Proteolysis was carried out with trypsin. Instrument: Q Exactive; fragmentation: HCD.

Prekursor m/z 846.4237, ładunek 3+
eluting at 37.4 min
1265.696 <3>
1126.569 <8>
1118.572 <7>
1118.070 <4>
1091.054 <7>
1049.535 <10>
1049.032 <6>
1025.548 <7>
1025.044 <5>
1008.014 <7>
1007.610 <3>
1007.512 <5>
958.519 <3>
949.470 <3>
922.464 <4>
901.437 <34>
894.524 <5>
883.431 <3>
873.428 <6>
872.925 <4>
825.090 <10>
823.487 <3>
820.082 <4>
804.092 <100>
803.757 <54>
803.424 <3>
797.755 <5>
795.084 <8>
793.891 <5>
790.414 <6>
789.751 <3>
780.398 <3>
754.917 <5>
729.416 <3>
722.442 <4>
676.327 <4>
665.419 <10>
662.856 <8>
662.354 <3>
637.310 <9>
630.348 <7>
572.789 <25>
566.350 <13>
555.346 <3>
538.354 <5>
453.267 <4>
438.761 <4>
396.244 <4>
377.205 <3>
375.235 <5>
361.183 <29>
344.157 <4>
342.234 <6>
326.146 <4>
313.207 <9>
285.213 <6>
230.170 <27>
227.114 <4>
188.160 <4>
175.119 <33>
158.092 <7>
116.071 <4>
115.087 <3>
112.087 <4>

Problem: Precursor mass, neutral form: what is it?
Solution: It comes to 2536.249 Da, via (m/z − 1.00728) × 3.

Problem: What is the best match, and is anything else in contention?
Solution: [TMT6plex]-M[Oxidation]M[Oxidation]GLVGTALEESRPGASVEGER, probability 99%

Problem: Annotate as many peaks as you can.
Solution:
901.437	y9
175.119	y1
361.183	y3
230.170	whole tag
572.789	y11++
825.090	prec-CH4SO+++
637.310	y12++
1126.569	y11-H2O
158.092	y1-NH3
1008.014	y20++ iso1
630.348	b4-CH4SO
873.428	y17++ iso1
1007.512	y20++
793.891	y15++
112.087	imm. R-NH3
344.157	y3-NH3
922.464	y18++
676.327	y6
872.925	y17++
729.416	b5-CH4SO
883.431	y9-H2O
958.519	b8-CH4SO
377.205	b1